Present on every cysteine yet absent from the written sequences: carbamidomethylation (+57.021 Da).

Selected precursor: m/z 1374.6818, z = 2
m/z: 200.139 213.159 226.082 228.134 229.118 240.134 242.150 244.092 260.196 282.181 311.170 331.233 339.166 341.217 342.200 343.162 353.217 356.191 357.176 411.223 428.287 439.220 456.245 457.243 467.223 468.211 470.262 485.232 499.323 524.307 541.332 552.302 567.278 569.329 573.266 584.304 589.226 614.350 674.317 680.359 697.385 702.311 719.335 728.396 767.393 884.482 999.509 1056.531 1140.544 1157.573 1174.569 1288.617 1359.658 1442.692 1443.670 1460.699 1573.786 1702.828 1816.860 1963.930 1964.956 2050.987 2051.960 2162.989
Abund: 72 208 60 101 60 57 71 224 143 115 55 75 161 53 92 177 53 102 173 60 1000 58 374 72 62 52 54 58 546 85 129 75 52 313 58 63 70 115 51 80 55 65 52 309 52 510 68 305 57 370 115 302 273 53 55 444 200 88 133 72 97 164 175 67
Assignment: IVENLQSFNEITAMTGDGVNDAPALK picked at isotope +1
Chance of being right: 90%
PTMs: none
Elemental formula: C118H191N31O42S
Theoretical neutral mass: 2746.3484 Da
Share of listed intensity explained: 86%
Backbone bonds with an ion: 22 of 25
Observed mass: 2747.349 Da (M+1 peak)
Explained peaks: internal-NL-CO = 200.139; b2 = 213.159; internal-EN-H2O = 226.082; internal-NL = 228.134; internal-VE = 229.118; internal-APA = 240.134; internal-LQ = 242.150; internal-EN = 244.092; y2 = 260.196; internal-PAL = 282.181; y3 = 331.233; internal-ENL-H2O = 339.166; b3 = 342.200; internal-VEN = 343.162; internal-APAL = 353.217; internal-NLQ = 356.191; internal-ENL = 357.176; y4 = 428.287; b4-NH3 = 439.220; b4 = 456.245; internal-ENLQ = 485.232; y5 = 499.323; a5 = 541.332; b5-NH3 = 552.302; b5 = 569.329; y6 = 614.350; b6-NH3 = 680.359; b6 = 697.385; y7 = 728.396; b7-NH3 = 767.393; y9 = 884.482; y10 = 999.509; y11 = 1056.531; y12-NH3 = 1140.544; y12 = 1157.573; b10 = 1174.569; y13 = 1288.617; y14 = 1359.658; y15-NH3 = 1443.670; y15 = 1460.699; y16 = 1573.786; y17 = 1702.828; y18 = 1816.860; y19 = 1963.930; y20 = 2050.987

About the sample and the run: Sample origin: Homo sapiens. Leukocyte subsets isolated from blood by positive magnetic enrichment of CD14, CD4, CD8, CD19 and CD56; quantitative proteome analysis by LC-MS/MS on a Q Exactive. Sample conditions: clinical group: rheumatoid arthritis; material: CD4+ T cells; treatment: tocilizumab; time: 4 months; method: LC-MS/MS Q Exactive. The proteins had been digested by trypsin. Fragmented by HCD.